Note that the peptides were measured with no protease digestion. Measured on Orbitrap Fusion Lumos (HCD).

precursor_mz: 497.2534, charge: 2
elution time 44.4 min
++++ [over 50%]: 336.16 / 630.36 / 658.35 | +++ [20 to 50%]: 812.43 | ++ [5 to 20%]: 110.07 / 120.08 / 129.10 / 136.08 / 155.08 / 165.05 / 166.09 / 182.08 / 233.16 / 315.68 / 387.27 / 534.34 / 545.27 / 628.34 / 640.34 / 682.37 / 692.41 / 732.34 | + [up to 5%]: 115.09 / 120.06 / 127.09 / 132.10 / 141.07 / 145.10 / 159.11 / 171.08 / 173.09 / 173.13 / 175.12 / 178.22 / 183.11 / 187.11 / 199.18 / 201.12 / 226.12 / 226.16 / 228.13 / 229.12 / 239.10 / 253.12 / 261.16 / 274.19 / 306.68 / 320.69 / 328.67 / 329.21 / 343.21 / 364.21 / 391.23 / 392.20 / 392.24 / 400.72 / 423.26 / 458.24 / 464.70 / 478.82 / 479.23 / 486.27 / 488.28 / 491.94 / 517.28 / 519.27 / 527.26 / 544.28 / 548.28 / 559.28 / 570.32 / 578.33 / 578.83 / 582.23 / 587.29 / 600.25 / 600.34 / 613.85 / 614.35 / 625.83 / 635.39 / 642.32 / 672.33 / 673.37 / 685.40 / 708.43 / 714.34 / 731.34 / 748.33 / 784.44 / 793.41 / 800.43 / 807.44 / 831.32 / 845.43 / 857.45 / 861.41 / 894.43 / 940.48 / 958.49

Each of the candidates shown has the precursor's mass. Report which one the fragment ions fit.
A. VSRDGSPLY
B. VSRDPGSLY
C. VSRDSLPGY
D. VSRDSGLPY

C = VSRDSLPGY. Matched b and y ions per candidate: 6 for A, 6 for B, 10 for C and 7 for D.

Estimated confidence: very high
Peaks accounted for: 127.09 (int(PG-CO)) | 136.08 (imm(Y)) | 155.08 (int(PG)) | 159.11 (a2) | 173.13 (int(SL-CO)) | 182.08 (y1) | 183.11 (int(SL-H2O)) | 187.11 (b2) | 201.12 (int(SL)) | 239.10 (y2) | 336.16 (y3) | 343.21 (b3) | 458.24 (b4) | 517.28 (a5) | 527.26 (b5-H2O) | 545.27 (b5) | 630.36 (a6) | 640.34 (b6-H2O) | 658.35 (b6) | 784.44 (a8) | 812.43 (b8) | 894.43 (y8)